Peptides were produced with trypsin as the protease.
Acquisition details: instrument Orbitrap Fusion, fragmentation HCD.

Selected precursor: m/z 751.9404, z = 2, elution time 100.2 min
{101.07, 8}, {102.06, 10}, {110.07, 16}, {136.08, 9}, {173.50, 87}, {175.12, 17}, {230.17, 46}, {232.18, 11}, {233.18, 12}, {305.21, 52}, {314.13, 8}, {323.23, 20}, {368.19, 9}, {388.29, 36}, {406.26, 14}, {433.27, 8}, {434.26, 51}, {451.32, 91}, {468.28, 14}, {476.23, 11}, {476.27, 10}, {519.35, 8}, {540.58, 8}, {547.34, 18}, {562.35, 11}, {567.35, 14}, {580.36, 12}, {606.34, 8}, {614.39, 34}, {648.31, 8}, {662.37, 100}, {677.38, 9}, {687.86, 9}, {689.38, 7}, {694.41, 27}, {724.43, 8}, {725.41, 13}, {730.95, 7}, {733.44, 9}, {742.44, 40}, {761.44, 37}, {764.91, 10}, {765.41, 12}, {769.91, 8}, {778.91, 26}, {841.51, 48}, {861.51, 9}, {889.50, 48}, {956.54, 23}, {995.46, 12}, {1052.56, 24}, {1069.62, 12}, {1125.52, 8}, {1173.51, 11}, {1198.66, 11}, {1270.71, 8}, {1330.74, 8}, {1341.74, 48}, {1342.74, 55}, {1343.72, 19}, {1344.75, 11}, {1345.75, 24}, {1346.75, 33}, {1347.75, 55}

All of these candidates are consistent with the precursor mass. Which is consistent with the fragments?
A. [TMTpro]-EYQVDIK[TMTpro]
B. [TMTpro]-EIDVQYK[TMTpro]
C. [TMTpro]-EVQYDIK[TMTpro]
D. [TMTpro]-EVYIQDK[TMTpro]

Answer: B, [TMTpro]-EIDVQYK[TMTpro]. b and y ions matched: 4 for A, 12 for B, 4 for C and 5 for D.

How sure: near certain, 99%
Assignments: Imm-Q 101.07 | Imm-E 102.06 | Imm-Y 136.08 | whole tag 305.21 | a1 406.26 | b1 434.26 | y1 451.32 | a2 519.35 | b2 547.34 | y2 614.39 | b3 662.37 | y3-H2O 724.43 | y3-NH3 725.41 | a4 733.44 | y3 742.44 | b4 761.44 | y4 841.51 | a5 861.51 | b5 889.50 | y5 956.54 | b6 1052.56 | y6 1069.62